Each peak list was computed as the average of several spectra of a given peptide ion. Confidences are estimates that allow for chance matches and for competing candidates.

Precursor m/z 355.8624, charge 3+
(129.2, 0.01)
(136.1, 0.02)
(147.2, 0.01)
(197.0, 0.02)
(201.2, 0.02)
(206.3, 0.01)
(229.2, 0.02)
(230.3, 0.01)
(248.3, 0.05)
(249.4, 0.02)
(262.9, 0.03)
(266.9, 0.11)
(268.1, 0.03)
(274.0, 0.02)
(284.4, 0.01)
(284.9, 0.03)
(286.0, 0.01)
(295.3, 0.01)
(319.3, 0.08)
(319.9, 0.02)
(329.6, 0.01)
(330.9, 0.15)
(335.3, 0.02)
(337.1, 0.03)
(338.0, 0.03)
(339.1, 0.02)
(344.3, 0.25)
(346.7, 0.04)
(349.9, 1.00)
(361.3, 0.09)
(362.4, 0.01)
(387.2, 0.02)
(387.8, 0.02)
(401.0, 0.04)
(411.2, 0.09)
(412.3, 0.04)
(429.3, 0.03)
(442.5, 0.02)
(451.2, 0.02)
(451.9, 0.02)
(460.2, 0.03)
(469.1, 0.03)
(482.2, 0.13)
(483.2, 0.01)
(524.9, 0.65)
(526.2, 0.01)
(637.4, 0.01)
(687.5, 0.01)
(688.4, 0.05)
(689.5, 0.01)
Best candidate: QYHIYLTK, secure, 99%
Modifications: none
Theoretical neutral mass: 1064.5655 Da
Bonds covered: 3 of 7
Organism: Schizosaccharomyces pombe
Residues the ladder does not order: Q1-H3, I4-Y5, T7-K8
Matched peaks: precursor-H2O³⁺ = 349.9; y3-NH3 or b5-H2O²⁺ = 344.3; b3-H2O = 411.2; y3 = 361.3; y5²⁺ = 319.3; b5-NH3 = 688.4; y2 = 248.3; b3 = 429.3; Imm-Y = 136.1; y3 iso1 = 362.4; b5-NH3 iso1 = 689.5

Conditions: organism=Schizosaccharomyces pombe. How were the ions fragmented? By CID. Fragments were measured at unit resolution, so match them within 0.5 m/z.